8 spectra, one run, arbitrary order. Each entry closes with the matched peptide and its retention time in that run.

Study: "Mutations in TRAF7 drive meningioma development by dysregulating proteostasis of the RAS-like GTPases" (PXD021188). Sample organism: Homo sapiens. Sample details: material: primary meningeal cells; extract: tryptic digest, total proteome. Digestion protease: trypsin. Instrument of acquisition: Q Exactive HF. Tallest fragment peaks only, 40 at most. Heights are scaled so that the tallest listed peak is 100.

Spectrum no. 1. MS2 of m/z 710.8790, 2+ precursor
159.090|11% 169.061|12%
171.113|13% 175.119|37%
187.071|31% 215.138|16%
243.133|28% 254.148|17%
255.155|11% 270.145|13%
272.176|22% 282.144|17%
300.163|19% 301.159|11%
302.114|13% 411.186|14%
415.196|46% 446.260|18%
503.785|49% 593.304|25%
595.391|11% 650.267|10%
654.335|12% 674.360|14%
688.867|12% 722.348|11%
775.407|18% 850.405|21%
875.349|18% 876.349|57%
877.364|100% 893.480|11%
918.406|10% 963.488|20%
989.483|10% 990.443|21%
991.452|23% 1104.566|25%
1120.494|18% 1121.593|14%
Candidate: LWDLTTGTTTRR
Estimated probability: 99%
Annotation:
- 503.785: y(9)^2+
- 415.196: b(3)
- 175.119: y(1)
- 1104.566: y(10)-NH3
- 272.176: a(2)
- 775.407: y(7)-NH3
- 1121.593: y(10)
- 674.360: y(6)-NH3
- 654.335: y(11)^2+
- 159.090: immonium W
- 893.480: y(8)
- 989.483: b(9)
Eluted at 75.6 min

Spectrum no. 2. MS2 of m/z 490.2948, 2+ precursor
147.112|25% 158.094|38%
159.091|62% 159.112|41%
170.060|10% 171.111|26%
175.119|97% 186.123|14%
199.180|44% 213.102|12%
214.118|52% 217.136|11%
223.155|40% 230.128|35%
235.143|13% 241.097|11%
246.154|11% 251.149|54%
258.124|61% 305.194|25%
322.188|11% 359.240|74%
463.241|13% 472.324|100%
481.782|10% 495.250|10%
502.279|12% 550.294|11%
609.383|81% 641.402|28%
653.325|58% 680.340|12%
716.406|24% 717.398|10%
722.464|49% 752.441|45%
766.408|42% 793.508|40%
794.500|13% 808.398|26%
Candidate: WALHILAR
Estimated probability: 99%
Annotation:
- 472.324: y(4)
- 175.119: y(1)
- 609.383: y(5)
- 359.240: y(3)
- 159.091: immonium W
- 258.124: b(2)
- 251.149: int(LH)
- 722.464: y(6)
- 793.508: y(7)
- 223.155: int(LH-CO)
- 158.094: y(1)-NH3
- 230.128: a(2)
- 305.194: y(5)^2+
- 322.188: int(ALH)
- 246.154: y(2)
- 481.782: p-NH3^2+
Eluted at 89.3 min

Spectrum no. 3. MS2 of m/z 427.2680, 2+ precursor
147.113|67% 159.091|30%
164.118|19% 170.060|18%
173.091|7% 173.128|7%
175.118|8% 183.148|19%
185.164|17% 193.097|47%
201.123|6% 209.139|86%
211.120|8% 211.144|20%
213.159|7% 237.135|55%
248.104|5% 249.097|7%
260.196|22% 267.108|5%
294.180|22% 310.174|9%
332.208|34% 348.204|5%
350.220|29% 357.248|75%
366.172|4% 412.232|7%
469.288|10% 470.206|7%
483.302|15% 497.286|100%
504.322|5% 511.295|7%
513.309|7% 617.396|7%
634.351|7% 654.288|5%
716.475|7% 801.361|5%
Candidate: HVLFPLK
Estimated probability: 99%
Annotation:
- 497.286: b(4)
- 209.139: a(2)
- 357.248: y(3)
- 147.113: y(1)
- 237.135: b(2)
- 332.208: b(3)-H2O
- 350.220: b(3)
- 260.196: y(2)
- 211.144: int(PL)
- 183.148: int(PL-CO)
- 185.164: int(VL-CO)
- 469.288: a(4)
- 617.396: y(5)
- 213.159: int(VL)
- 716.475: y(6)
- 504.322: y(4)
Eluted at 73.5 min

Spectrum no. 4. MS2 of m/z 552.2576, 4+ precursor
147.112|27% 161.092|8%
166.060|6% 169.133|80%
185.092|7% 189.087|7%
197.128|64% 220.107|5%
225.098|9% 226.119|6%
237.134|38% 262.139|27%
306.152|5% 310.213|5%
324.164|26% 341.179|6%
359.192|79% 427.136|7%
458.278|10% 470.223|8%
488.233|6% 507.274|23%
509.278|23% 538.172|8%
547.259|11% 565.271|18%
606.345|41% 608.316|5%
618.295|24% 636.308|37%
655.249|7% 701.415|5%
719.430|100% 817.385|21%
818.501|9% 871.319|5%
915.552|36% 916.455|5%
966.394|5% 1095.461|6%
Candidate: VHSPSGAVEEC(+57.02)HVSELEPDK
Estimated probability: 99%
Annotation:
- 359.192: y(3)
- 237.134: b(2)
- 636.308: b(7)
- 147.112: y(1)
- 262.139: y(2)
- 324.164: b(3)
- 618.295: b(7)-H2O
- 817.385: y(7)
- 565.271: b(6)
- 547.259: b(6)-H2O
- 225.098: int(HS)
- 470.223: y(4)-H2O
- 185.092: int(SP)
- 427.136: int(EC(+57.02)H)
- 488.233: y(4)
- 341.179: y(3)-H2O
- 608.316: a(7)
- 306.152: b(3)-H2O
- 916.455: y(8)
Eluted at 61.2 min

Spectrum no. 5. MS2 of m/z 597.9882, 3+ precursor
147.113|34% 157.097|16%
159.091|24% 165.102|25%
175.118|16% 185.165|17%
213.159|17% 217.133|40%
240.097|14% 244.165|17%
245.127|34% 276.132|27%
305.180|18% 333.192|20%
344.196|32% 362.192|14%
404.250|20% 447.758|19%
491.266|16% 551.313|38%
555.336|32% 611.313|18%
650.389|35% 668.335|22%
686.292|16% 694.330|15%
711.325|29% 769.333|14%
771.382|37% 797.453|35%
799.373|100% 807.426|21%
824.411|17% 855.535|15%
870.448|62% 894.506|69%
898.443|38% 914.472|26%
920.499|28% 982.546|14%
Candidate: LPREDGMVPFVFVGTK
Estimated probability: 99%
Annotation:
- 799.373: b(7)
- 894.506: y(8)
- 870.448: a(8)
- 217.133: int(PF-CO)
- 551.313: y(5)
- 898.443: b(8)
- 771.382: a(7)
- 650.389: y(6)
- 797.453: y(7)
- 245.127: int(PF)
- 147.113: y(1)
- 344.196: int(VPF)
- 668.335: b(6)
- 404.250: y(4)
- 447.758: y(8)^2+
- 305.180: y(3)
- 611.313: b(5)
- 157.097: int(VG)
- 491.266: int(PFVF)
- 686.292: int(PREDGM)
- 175.118: b(3)-H2O^2+
Eluted at 114.8 min

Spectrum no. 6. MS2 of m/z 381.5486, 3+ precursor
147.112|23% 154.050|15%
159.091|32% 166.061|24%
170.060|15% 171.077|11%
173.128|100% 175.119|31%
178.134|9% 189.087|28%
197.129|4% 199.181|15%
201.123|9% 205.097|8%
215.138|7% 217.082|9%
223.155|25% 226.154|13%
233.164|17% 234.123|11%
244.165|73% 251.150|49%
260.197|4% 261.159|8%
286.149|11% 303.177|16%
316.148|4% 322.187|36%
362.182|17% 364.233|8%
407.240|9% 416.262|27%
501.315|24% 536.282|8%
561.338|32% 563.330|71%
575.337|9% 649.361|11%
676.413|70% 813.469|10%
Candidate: SEIHLFLQR
Estimated probability: 99%
Annotation:
- 563.330: y(4)
- 676.413: y(5)
- 175.119: y(1)
- 189.087: a(2)
- 416.262: y(3)
- 303.177: y(2)
- 286.149: y(2)-NH3
- 813.469: y(6)
- 407.240: y(6)^2+
- 217.082: b(2)
- 364.233: int(IHL)
Eluted at 83.4 min

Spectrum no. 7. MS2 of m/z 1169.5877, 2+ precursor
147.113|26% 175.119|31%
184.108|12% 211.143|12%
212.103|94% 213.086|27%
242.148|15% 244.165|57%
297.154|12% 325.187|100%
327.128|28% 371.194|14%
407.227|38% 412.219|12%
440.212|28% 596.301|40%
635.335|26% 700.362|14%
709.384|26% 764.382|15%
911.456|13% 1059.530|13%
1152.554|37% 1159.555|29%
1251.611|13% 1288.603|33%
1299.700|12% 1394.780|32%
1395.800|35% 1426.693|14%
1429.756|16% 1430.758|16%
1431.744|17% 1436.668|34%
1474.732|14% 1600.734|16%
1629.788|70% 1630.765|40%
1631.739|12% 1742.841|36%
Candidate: GVDPNLINNLETFFELDYPK
Estimated probability: 99%
Annotation:
- 325.187: int(PNL)
- 1629.788: y(13)
- 244.165: y(2)
- 596.301: b(6)
- 407.227: y(3)
- 1742.841: y(14)
- 1288.603: y(10)
- 1159.555: y(9)
- 327.128: int(DPN)
- 440.212: int(DPNL)
- 635.335: y(5)
- 147.113: y(1)
- 709.384: b(7)
- 764.382: y(6)
- 911.456: y(7)
Eluted at 143.6 min

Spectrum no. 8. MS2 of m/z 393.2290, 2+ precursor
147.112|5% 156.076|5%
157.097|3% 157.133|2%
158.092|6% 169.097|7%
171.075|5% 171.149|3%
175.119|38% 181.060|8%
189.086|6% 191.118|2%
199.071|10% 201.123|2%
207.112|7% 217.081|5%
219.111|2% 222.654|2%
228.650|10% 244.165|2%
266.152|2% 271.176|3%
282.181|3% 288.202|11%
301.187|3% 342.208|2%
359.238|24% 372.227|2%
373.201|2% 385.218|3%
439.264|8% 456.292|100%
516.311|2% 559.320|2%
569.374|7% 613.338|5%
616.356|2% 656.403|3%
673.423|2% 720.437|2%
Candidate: ESLPALR
Estimated probability: 99%
Annotation:
- 456.292: y(4)
- 175.119: y(1)
- 359.238: y(3)
- 288.202: y(2)
- 228.650: y(4)^2+
- 199.071: b(2)-H2O
- 439.264: y(4)-NH3
- 569.374: y(5)
- 169.097: int(PA)
- 158.092: y(1)-NH3
- 189.086: a(2)
- 217.081: b(2)
- 271.176: y(2)-NH3
- 282.181: int(LPA)
- 656.403: y(6)
- 342.208: y(3)-NH3
- 201.123: int(SL)
Eluted at 65.9 min